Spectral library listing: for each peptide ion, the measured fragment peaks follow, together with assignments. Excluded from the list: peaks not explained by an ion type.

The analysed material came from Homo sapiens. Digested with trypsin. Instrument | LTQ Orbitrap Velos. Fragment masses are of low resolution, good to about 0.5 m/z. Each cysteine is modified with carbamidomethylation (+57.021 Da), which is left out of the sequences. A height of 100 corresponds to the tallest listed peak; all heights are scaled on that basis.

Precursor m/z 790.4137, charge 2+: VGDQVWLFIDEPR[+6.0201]
272.05 4 b3
278.10 13 y2
400.13 9 b4
407.16 11 y3
471.20 6 a5
481.22 5 b5-H2O
482.18 8 b5-NH3
499.19 18 b5
522.20 26 y4
635.28 38 y5
668.35 7 b6-NH3
685.29 22 b6
782.30 56 y6
895.38 49 y7
945.41 24 b8
1041.42 8 b9-NH3
1058.46 29 b9
1059.42 8 b9 isotope
1081.41 100 y8
1082.43 16 y8 isotope
1173.41 17 b10
1174.37 5 b10 isotope
1180.46 16 y9
1181.43 3 y9 isotope
1302.43 15 b11
1303.44 5 b11 isotope
Reliability: 99%

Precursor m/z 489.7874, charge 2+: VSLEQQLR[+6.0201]
181.13 9 y1
187.13 3 b2
294.12 12 y2
396.70 25 y6++
480.50 100 p-H2O++
540.28 3 b5-NH3
550.28 14 y4
557.32 4 b5
679.31 14 y5
680.31 3 y5 isotope
685.30 11 b6
792.37 13 y6
793.34 5 y6 isotope
798.38 4 b7
879.41 6 y7
880.42 3 y7 isotope
Reliability: 99%

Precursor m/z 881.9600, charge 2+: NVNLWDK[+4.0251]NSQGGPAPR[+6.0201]
328.16 12 b3
441.24 18 b4
446.27 7 y4
503.28 10 y5
560.33 23 y6
610.28 10 b5-NH3
627.35 14 b5
688.38 12 y7
709.48 10 y13-H2O++
743.41 77 b14++
775.52 100 y8
872.61 45 p-H2O++
971.50 47 b8-NH3
972.49 20 b8-NH3 isotope
1021.55 67 y10
1022.53 24 y10 isotope
1136.57 65 y11
1137.56 26 y11 isotope
1322.63 57 y12
1323.66 30 y12 isotope
1435.72 8 y13
1549.77 7 y14
Reliability: 90%